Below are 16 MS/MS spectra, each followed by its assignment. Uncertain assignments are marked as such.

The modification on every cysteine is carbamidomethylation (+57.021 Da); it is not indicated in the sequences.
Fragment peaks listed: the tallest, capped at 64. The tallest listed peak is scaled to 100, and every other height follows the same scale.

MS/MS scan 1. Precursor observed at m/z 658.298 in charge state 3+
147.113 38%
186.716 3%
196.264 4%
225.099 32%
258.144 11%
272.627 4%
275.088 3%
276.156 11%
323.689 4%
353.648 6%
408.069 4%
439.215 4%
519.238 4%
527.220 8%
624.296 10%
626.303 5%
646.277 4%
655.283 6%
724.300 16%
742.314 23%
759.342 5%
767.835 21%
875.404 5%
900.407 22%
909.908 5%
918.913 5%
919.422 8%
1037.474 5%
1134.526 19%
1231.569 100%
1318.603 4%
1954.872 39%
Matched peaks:
1231.569	y10
147.113	y1
225.099	b2
742.314	b7
900.407	y7
767.835	b14^2+
1134.526	y9
724.300	b7-18
276.156	y2
258.144	y2-18
624.296	y5
527.220	b5
655.283	b6
1037.474	y8
909.908	y16-17^2+
1318.603	y11
519.238	y8^2+
439.215	y3
Best match: HSSSQQSPPHFEANYEK, 99%
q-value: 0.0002
From protein: RNA helicase (let-355, O01598)
Species: Caenorhabditis elegans

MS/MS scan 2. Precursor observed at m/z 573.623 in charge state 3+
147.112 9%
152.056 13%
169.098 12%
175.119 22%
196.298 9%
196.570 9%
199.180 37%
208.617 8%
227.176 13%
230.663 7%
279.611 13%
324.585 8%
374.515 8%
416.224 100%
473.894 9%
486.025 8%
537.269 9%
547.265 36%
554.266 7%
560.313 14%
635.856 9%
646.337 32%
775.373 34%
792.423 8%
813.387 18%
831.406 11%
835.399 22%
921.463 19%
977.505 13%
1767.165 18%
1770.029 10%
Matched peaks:
416.224	y4
547.265	y5
775.373	y7
646.337	y6
175.119	y1
813.387	b7-18
831.406	b7
537.269	b9^2+
208.617	y4^2+
554.266	b5-17
Best match: EEGRVPYLEVMPGSR, 90%
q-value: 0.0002
From protein: Prion-like-(Q/N-rich)-domain-bearing protein (pqn-15, P91094)
Species: Caenorhabditis elegans

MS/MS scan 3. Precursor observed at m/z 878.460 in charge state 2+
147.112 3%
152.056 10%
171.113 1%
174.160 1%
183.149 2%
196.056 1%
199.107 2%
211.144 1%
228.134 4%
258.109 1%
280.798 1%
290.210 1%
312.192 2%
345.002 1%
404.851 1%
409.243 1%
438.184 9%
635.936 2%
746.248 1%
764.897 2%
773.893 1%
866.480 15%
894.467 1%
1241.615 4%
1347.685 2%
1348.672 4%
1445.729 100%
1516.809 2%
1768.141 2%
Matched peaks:
438.184	y3
147.112	y1
183.149	a2
312.192	b3
1347.685	y12
409.243	b4
211.144	b2
Best match: IPTPPNTSGVQLICMK, 90%
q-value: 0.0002
From protein: AP-2 complex subunit mu (dpy-23, P35603)
Species: Caenorhabditis elegans

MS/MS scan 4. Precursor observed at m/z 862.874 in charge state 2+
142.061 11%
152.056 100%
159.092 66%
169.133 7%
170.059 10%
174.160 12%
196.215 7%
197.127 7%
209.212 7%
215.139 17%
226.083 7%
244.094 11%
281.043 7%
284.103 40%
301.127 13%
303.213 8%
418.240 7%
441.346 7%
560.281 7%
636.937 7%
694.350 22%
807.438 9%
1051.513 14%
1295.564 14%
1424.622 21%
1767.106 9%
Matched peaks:
159.092	immonium W
284.103	b2-17
694.350	y5
1424.622	y11
1051.513	y8
1295.564	y10
301.127	b2
244.094	internal-NE
807.438	y6
303.213	y2
226.083	internal-NE-18
418.240	y3
Best match: WNEDEEDIFEDRK, 99%
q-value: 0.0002
From protein: E3 ubiquitin-protein ligase RBBP6 (rbpl-1, O62235)
Species: Caenorhabditis elegans

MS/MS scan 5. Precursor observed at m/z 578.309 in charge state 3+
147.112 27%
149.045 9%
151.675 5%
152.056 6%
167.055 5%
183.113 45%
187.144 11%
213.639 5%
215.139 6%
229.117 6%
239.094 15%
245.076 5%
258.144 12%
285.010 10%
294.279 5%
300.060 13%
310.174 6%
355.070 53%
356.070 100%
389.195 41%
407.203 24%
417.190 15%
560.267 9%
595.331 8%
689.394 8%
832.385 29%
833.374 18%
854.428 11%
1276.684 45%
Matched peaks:
1276.684	y11
147.112	y1
595.331	y10^2+
310.174	y2
245.076	b2
Best match: EDLVSPLRDGIDLYK, 90%
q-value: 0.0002
From protein: NFX1-type zinc finger-containing protein 1 homolog (znfx-1, E9P860)
Species: Caenorhabditis elegans

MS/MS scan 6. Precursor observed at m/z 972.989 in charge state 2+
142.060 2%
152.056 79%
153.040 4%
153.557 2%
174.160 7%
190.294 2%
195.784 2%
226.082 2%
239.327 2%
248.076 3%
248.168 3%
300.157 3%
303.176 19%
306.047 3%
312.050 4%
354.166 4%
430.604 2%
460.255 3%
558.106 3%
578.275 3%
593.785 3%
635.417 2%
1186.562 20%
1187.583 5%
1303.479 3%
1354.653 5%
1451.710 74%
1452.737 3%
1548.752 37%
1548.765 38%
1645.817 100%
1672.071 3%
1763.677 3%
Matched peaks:
1645.817	y16
1451.710	y14
1548.765	y15
1186.562	y11
303.176	y2
1354.653	y13
593.785	y11^2+
300.157	b3
460.255	internal-PPPPA
Best match: ADLPPPPAPPSLSESADQR, 90%
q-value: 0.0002
From protein: Daf-12-interacting protein 1 (din-1, G5EGK6)
Species: Caenorhabditis elegans

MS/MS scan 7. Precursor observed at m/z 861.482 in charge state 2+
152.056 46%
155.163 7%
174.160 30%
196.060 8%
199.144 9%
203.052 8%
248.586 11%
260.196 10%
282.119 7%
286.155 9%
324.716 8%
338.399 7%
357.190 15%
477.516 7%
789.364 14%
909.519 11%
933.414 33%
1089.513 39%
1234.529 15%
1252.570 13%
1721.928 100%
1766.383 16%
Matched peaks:
909.519	y8
260.196	y2
199.144	b2
Best match: VVSSQQAIHDLGNILK, 60%; alternatively none of these, 40%

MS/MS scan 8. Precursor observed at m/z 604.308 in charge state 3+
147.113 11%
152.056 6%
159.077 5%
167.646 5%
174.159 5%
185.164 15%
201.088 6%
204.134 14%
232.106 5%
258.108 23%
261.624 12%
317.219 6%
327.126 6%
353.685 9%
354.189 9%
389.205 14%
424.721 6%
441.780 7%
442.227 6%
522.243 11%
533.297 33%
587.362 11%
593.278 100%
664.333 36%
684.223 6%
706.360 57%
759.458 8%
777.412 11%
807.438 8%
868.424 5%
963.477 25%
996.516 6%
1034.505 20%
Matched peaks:
593.278	b6
706.360	b7
664.333	y6
533.297	y5
963.477	b10
258.108	internal-AAD
1034.505	b11
389.205	b8^2+
204.134	y2
261.624	b5^2+
522.243	b5
777.412	b8
147.113	y1
353.685	b7^2+
317.219	y3
424.721	b9^2+
Best match: HAQQGAIAADALMSEIGK, 99%
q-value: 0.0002
From protein: Mediator of RNA polymerase II transcription subunit 12 (dpy-22, Q20497)
Species: Caenorhabditis elegans

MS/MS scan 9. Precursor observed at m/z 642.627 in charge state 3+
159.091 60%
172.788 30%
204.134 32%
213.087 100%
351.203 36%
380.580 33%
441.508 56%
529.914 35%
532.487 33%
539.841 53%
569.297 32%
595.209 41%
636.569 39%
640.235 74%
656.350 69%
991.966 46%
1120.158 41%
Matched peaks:
640.235	b6
656.350	y6
351.203	y3
204.134	y2
Best match: HADDSNPDASFLSAFFGK, 60%; alternatively none of these, 40%

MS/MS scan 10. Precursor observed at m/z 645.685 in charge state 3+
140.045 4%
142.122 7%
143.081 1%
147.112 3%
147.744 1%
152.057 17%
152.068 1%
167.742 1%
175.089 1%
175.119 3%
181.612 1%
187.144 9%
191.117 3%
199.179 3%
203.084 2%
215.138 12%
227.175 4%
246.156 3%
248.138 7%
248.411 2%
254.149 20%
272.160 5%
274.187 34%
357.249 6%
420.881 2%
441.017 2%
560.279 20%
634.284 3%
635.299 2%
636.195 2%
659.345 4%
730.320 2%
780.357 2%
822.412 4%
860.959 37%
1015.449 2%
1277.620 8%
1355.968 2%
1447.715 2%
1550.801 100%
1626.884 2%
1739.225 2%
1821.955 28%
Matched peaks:
1550.801	y14
860.959	y16^2+
274.187	y2
1821.955	y17
254.149	b3-18
215.138	b2
187.144	a2
272.160	b3
175.119	y1
Best match: ITGLPNRPGGIDQVQDVR, 90%
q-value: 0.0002
From protein: Mediator of RNA polymerase II transcription subunit 4 (mdt-4, Q23523)
Species: Caenorhabditis elegans

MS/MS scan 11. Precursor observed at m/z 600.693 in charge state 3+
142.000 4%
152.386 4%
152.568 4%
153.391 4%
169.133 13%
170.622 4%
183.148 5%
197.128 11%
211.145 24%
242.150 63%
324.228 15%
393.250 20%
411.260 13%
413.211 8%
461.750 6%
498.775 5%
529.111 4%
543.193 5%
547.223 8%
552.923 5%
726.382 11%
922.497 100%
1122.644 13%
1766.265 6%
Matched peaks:
922.497	y8
242.150	b2
211.145	internal-LP
324.228	internal-LPL
411.260	internal-PLIS
169.133	internal-PV-28
726.382	y6
197.128	internal-PV
413.211	y3
461.750	y8^2+
183.148	internal-LP-28
Best match: IQLPLISIPVIEAHEK, 90%
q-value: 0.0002
From protein: TruB_N domain-containing protein (CELE_Y43B11AR.3, Q9N3X3)
Species: Caenorhabditis elegans

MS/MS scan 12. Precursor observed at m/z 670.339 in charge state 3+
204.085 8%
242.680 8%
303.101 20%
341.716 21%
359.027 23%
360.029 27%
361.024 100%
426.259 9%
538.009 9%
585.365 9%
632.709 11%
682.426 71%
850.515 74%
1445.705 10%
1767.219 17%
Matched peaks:
850.515	y8
682.426	y6
341.716	y6^2+
585.365	y5
Best match: YFEEQYGELPAPSLPLR, 60%; alternatively none of these, 40%

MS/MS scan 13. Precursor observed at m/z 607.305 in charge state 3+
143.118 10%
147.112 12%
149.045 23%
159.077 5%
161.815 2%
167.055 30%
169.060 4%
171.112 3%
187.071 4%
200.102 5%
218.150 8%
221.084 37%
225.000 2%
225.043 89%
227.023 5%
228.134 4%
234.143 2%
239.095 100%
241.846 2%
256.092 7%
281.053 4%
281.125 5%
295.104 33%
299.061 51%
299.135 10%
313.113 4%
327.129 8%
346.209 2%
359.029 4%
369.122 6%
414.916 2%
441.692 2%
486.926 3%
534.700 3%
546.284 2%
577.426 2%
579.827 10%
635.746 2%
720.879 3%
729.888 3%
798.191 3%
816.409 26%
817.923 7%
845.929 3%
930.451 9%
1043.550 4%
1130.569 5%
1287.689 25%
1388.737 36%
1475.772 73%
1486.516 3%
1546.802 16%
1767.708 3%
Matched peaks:
1475.772	y13
1388.737	y12
1287.689	y11
1546.802	y14
147.112	y1
579.827	y10^2+
327.129	b4-18
218.150	y2
256.092	b3-18
159.077	a2
169.060	b2-18
187.071	b2
845.929	y16^2+
546.284	y5
346.209	y3
Best match: EGSASTEILRTEAEQAK, 99%
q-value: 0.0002
From protein: U5 small nuclear ribonucleoprotein 200 kDa helicase (snrp-200, Q9U2G0)
Species: Caenorhabditis elegans

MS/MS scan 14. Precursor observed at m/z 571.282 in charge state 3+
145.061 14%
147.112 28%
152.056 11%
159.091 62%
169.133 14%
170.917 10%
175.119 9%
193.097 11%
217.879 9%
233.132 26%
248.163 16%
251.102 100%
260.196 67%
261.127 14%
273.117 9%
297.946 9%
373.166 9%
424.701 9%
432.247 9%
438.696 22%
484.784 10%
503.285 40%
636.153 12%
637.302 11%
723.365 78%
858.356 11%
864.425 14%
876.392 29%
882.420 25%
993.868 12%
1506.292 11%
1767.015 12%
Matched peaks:
723.365	y7
260.196	y2
503.285	y5
876.392	b7
147.112	y1
438.696	b7^2+
432.247	y4
Best match: M(ox)NERELSLGYAGDLK, 90%
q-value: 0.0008
From protein: RRM domain-containing protein (rbmx-2, Q18318)
Species: Caenorhabditis elegans

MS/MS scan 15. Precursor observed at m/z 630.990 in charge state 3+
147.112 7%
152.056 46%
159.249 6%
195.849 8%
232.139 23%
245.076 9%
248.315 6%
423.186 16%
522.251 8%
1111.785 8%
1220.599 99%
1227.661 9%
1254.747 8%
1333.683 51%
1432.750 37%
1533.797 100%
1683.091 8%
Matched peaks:
1533.797	y14
1220.599	y11
1333.683	y12
1432.750	y13
245.076	b2
Best match: EDLTVIPEGTRTEAGFR, 90%
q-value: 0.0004
From protein: Bifunctional glyoxylate cycle protein (icl-1, Q10663)
Species: Caenorhabditis elegans

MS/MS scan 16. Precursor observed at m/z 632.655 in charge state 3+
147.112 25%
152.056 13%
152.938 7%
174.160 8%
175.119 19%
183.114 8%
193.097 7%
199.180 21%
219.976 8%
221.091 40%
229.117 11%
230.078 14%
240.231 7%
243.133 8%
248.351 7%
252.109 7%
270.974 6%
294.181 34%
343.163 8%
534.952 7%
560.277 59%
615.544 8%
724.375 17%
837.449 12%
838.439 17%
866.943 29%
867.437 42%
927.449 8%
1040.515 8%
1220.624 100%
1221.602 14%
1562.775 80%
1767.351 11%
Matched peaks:
1220.624	y10
1562.775	y13
867.437	y15^2+ 13C
221.091	b2
294.181	y2
866.943	y15^2+
147.112	y1
838.439	y14^2+
724.375	y12^2+
230.078	internal-DN
229.117	internal-LD
343.163	internal-LDN
243.133	internal-EI
193.097	a2
Best match: YGLDNLPSNRTEEIFK, 90%
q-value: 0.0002
From protein: Pre-mRNA-splicing factor Syf1/CRNKL1-like C-terminal HAT-repeats domain-containing protein (syf-3, A9D4S6)
Species: Caenorhabditis elegans

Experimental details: The sample under study is from Caenorhabditis elegans. Proteins were subjected to digestion with trypsin. Note that the instrument was Q Exactive. Where isotope peaks gave a fragment's charge, it was converted to its singly charged m/z.